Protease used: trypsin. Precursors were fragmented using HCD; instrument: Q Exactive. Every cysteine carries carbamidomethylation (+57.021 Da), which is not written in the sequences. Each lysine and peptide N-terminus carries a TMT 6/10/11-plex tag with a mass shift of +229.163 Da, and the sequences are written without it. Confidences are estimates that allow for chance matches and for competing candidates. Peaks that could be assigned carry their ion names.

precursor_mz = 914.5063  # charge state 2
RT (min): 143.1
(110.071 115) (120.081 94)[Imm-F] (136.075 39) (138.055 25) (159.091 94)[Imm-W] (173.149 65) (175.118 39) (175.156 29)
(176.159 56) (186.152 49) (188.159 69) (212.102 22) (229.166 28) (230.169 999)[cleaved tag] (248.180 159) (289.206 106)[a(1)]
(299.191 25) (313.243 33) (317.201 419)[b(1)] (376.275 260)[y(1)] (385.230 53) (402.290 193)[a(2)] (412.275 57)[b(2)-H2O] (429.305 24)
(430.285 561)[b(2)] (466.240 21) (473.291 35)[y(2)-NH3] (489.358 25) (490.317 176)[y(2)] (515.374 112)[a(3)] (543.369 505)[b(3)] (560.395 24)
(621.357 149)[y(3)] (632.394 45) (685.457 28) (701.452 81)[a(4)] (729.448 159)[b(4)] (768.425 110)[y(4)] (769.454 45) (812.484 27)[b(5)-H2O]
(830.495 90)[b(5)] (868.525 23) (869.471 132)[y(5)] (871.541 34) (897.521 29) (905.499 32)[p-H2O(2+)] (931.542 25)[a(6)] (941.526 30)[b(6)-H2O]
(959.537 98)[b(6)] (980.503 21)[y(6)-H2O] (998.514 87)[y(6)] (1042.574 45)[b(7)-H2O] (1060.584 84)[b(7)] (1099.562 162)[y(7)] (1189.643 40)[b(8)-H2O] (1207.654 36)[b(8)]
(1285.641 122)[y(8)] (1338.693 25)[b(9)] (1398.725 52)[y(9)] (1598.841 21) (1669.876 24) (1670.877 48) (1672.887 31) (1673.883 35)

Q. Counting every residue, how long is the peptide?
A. It has 11 residues.

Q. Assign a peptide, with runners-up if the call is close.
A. SLLWTETFMNK
ID confidence: almost certain
Other contenders: n/a